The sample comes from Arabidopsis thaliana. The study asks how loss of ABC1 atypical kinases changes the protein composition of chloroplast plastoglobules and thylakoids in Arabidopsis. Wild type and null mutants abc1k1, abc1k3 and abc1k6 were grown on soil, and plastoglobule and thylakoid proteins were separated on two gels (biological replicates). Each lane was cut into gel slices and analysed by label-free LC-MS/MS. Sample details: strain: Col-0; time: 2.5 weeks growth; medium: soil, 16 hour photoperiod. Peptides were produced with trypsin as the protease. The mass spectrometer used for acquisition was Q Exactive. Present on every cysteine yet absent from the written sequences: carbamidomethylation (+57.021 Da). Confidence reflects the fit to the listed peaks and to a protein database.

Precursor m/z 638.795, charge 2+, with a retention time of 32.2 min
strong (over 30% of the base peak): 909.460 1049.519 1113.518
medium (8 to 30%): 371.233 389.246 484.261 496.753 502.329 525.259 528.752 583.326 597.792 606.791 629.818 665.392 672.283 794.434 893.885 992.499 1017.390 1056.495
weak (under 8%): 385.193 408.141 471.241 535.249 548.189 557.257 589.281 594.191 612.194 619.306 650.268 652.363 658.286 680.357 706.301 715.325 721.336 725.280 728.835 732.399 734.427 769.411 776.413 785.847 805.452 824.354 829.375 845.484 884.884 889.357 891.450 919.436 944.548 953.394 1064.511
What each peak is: 1113.518 (y9) | 909.460 (y7) | 1049.519 (y9-CH4SO) | 794.434 (y6) | 1056.495 (y8) | 606.791 (parent-CH4SO^2) | 665.392 (y5) | 992.499 (y8-CH4SO) | 528.752 (y8^2) | 502.329 (y4) | 496.753 (y8-CH4SO^2) | 389.246 (y3) | 371.233 (y3-H2O) | 1017.390 (b8) | 953.394 (b8-CH4SO) | 557.257 (y9^2) | 891.450 (y7-H2O) | 612.194 (b5) | 408.141 (internal DEY) | 776.413 (y6-H2O) | 594.191 (b5-H2O) | 824.354 (b7-CH4SO)
Best candidate: YGM[Oxidation]DEYLEIK (confidence 99%)
Modifications: oxidation on M3
Monoisotopic mass: 1275.5693 Da
Share of listed intensity explained: 69%
Bond coverage: 8 of 9
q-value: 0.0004
Neutral mass: 1275.575 Da
Residues whose order the peaks leave open: I9-K10